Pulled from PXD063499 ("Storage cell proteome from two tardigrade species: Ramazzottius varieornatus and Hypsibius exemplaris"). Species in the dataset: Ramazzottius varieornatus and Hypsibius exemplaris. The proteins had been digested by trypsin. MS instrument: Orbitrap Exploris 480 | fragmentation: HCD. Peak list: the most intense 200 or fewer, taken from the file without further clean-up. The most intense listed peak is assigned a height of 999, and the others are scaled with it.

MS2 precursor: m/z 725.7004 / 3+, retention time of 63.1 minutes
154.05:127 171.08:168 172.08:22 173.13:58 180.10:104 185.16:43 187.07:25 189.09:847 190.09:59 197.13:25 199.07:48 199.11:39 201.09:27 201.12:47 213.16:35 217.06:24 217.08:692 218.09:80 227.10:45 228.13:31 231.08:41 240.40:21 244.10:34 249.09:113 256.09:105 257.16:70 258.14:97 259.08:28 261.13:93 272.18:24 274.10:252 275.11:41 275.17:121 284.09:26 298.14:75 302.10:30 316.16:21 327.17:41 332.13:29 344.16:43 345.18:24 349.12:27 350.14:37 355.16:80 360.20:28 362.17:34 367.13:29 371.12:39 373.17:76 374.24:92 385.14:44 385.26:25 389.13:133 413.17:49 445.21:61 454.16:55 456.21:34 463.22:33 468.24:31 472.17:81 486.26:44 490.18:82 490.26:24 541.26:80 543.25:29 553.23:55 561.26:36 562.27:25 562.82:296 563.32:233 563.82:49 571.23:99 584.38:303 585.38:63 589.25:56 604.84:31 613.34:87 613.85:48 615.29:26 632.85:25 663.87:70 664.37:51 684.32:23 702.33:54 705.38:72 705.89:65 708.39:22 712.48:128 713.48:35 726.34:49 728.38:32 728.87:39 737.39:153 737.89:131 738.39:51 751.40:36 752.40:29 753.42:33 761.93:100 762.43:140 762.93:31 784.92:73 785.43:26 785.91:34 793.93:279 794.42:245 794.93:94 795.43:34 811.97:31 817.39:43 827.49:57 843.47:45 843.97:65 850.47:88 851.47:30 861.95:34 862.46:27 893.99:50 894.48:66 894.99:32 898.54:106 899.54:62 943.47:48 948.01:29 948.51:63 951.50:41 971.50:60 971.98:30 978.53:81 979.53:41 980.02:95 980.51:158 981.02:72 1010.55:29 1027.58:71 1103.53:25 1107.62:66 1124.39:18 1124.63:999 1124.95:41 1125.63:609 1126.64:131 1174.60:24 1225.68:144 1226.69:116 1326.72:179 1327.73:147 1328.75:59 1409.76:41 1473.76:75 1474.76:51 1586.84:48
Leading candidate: SEGDTVLM[Oxidation]TTPEADKPIVQK (prob. 99%)
Modifications: oxidation on M8
Theoretical neutral mass: 2174.0777 Da
Mass error: +0.8 ppm
Intensity explained: 81%
Bond coverage: 15 of 19
Neutral mass: 2174.079 Da
Stretches of unproven order: S1-E2, D14-K15, P16-I17, Q19-K20
Fragment matches: 275.17 y2, 374.24 y3, 584.38 y5, 827.49 y7, 898.54 y8, 1027.58 y9, 1124.63 y10, 562.82 y10(2+), 1225.68 y11, 613.34 y11(2+), 1326.72 y12, 663.87 y12(2+), 1473.76 y13, 737.39 y13(2+), 1586.84 y14, 793.93 y14(2+), 843.47 y15(2+), 893.99 y16(2+), 951.50 y17(2+), 980.02 y18(2+), 217.08 b2, 274.10 b3, 389.13 b4, 490.18 b5, 589.25 b6, 702.33 b7, 257.16 y2-18, 258.14 y2-17, 1010.55 y9-17, 1107.62 y10-17, 604.84 y11-17(2+), 1409.76 y13-64, 705.38 y13-64(2+), 728.38 y13-18(2+), 728.87 y13-17(2+), 761.93 y14-64(2+), 784.92 y14-18(2+), 948.01 y18-64(2+), 971.50 y18-17(2+), 199.07 b2-18, 256.09 b3-18, 371.12 b4-18, 472.17 b5-18, 571.23 b6-18, 684.32 b7-18, 189.09 a2, 173.13 int TV-28, 185.16 int VL-28, 187.07 int EG, 199.11 int TP, 201.09 int EA, 201.12 int TV, 213.16 int VL, 227.10 int PE, 228.13 int VQ, 231.08 int M[Oxidation]T-18, 249.09 int M[Oxidation]T, 261.13 int LM[Oxidation], 284.09 int EGD-18, 298.14 int PEA, 302.10 int EGD, 332.13 int M[Oxidation]TT-18, 344.16 int LM[Oxidation]T-18, 350.14 int M[Oxidation]TT, 360.20 int VLM[Oxidation], 362.17 int LM[Oxidation]T, 373.17 int GDTV, 413.17 int PEAD, 463.22 int LM[Oxidation]TT, 541.26 int PEADK, 190.09 a2 13C, 218.09 b2 13C, 275.11 b3 13C, 563.32 y10(2+) 13C, 563.82 y10(2+) 13C2, 585.38 y5 13C, 613.85 y11(2+) 13C, 664.37 y12(2+) 13C, 705.89 y13-64(2+) 13C, 737.89 y13(2+) 13C, 738.39 y13(2+) 13C2, 762.43 y14-64(2+) 13C, 762.93 y14-64(2+) 13C2, 785.43 y14-18(2+) 13C, 794.42 y14(2+) 13C, 794.93 y14(2+) 13C2, 795.43 y14(2+) 13C3, 843.97 y15(2+) 13C, 894.48 y16(2+) 13C, 894.99 y16(2+) 13C2, 899.54 y8 13C, 948.51 y18-64(2+) 13C, 980.51 y18(2+) 13C, 1125.63 y10 13C, 1126.64 y10 13C2, 1327.73 y12 13C, 1474.76 y13 13C